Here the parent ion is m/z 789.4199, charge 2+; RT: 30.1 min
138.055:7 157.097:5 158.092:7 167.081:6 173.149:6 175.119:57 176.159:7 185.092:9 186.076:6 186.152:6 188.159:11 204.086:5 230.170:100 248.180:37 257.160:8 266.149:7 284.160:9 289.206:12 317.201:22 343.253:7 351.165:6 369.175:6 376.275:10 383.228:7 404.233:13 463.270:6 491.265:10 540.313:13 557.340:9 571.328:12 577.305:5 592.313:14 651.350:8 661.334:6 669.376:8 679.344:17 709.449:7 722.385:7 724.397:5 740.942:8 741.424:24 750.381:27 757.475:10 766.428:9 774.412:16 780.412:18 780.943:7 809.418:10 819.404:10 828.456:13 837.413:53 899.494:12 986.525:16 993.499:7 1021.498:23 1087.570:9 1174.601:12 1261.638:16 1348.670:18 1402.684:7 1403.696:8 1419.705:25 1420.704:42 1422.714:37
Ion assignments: intact tag (230.170), y1 (175.119), b7 (837.413), b6 (750.381), y7 (741.424), b9 (1021.498), b1 (317.201), parent-18^2 (780.412), b5 (679.344), y10 (986.525), y13 (1261.638), b4 (592.313), y5-17 (540.313), y8 (828.456), b2 (404.233), a1 (289.206), y12 (1174.601), y9 (899.494), a7 (809.418), b7-18 (819.404), b3 (491.265), internal-PSV (284.160), y5 (557.340), y11 (1087.570), internal-SP (185.092), y2-17 (257.160), a5 (651.350), y1-17 (158.092), internal-PSVV (383.228), a9 (993.499), a6 (722.385), internal-PSV-18 (266.149), b5-18 (661.334), a3 (463.270), internal-SPSP (369.175), internal-SP-18 (167.081), y7-17 (724.397), internal-SP-28 (157.097)
Candidate: [+229.1629]-SSSTSASPSPSVVR
Assignment confidence: 99%
Monoisotopic mass: 1576.8260 Da
Intensity explained: 65%
Order taken from the database: P8-S9, P10-V13

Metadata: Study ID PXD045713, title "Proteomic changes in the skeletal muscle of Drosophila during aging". Source species: Drosophila melanogaster. Sample details: run type: fraction series; strain: w1118; material: thorax (skeletal muscle), male; mixed conditions: age 1 week and 8 weeks; fraction: 6. Enzyme used for proteolysis: trypsin. Mass spectrometer: Orbitrap Fusion. Fragmentation method: HCD.